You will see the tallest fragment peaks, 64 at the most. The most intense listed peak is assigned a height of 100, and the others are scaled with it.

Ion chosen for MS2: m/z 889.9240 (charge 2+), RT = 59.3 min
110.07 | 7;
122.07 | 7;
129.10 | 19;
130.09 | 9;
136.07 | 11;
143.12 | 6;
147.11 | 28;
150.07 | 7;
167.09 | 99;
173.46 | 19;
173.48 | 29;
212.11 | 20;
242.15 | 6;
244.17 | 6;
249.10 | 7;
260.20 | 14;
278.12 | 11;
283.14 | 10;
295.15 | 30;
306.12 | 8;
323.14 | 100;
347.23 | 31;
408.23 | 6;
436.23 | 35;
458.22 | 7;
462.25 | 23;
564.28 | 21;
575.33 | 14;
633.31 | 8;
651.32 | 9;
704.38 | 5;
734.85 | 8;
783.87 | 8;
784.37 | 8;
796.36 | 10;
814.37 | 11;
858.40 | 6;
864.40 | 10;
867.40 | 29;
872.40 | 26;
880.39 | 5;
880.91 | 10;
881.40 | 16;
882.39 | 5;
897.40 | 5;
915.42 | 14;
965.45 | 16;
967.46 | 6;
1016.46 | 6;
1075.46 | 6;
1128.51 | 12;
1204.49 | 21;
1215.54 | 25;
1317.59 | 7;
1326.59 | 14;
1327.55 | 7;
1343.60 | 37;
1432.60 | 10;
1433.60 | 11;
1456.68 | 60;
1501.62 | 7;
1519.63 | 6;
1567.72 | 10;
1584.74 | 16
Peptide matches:
- H[Carbamidomethyl]QIQSYTC[Carbamidomethyl]EIDSLK (moderate)
- [Carbamidomethyl]-HQIQSYTC[Carbamidomethyl]EIDSLK (very low)
Annotated peaks (first sequence): 323.14: b2, 167.09: a1, 1456.68: y12, 1343.60: y11, 436.23: b3, 347.23: y3, 295.15: a2, 147.11: y1, 1215.54: y10, 462.25: y4, 564.28: b4, 1204.49: b9, 129.10: y1-H2O, 965.45: y8, 881.40: p-NH3(2+), 1584.74: y13, 260.20: y2, 915.42: b7, 575.33: y5, 1326.59: y11-NH3, 1128.51: y9, 1433.60: b11 iso1, 136.07: imm Y, 814.37: b6, 1432.60: b11, 880.91: p-H2O(2+), 1567.72: y13-NH3, 864.40: y7, 796.36: b6-H2O, 130.09: y1-NH3, 651.32: b5, 633.31: b5-H2O, 784.37: y13-NH3(2+), 306.12: b2-NH3, 783.87: y13-H2O(2+), 1317.59: b10, 110.07: imm H, 458.22: b7(2+), 1501.62: b12-H2O, 1519.63: b12, 408.23: a3, 242.15: internal QI, 1075.46: b8, 704.38: y6, 897.40: b7-H2O

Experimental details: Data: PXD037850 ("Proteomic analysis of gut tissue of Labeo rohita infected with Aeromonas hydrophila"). Sampled organism(s): Labeo rohita. The sample: material: intestine tissue; treatment: vehicle (PBS injection); time: 48 hours post infection. Proteins were proteolysed with trypsin. Spectra from Orbitrap Fusion, fragmentation method HCD.